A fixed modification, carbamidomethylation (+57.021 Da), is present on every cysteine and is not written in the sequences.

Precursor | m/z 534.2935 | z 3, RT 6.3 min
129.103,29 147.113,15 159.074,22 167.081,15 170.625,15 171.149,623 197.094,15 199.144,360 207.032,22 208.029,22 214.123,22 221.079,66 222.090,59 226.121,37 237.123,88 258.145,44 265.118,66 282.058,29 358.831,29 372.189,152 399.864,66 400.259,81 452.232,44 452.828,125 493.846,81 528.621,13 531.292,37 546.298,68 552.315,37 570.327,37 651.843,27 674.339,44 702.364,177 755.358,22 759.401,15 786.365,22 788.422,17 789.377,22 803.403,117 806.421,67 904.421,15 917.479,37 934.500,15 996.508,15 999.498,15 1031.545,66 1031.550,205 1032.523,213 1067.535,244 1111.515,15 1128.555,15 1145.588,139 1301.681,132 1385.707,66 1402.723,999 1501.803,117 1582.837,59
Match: VVTGVNPQSANSTAKK - confident, 99%
Mods: none; Elemental formula: C67H117N21O24; Monoisotopic mass: 1599.8580 Da; Matched intensity: 68%; Bonds covered: 9 of 15; Measured neutral mass: 1599.859 Da; Order not shown by the fragments: G4-V5, S9-N11, S12-K15
Fragment assignments: 129.103 y1-H2O | 147.113 y1 | 171.149 a2 | 199.144 b2 | 258.145 internal VTG | 372.189 internal TGVN | 528.621 precursor-NH3 3+ | 552.315 b6-H2O | 570.327 b6 | 702.364 y7-NH3 | 788.422 y8-H2O | 806.421 y8 | 917.479 y9-NH3 | 934.500 y9 | 1031.550 y10 | 1067.535 b11 | 1128.555 y11-NH3 | 1145.588 y11 | 1301.681 y13 | 1385.707 y14-NH3 | 1402.723 y14 | 1501.803 y15

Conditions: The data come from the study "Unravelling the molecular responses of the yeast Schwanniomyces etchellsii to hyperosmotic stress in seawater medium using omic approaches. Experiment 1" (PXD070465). Sample conditions: organism: Schwanniomyces etchellsii; strain: CECT 11406; material: yeast cells. Digestion of the proteins employed trypsin. Which instrument? TripleTOF 6600+.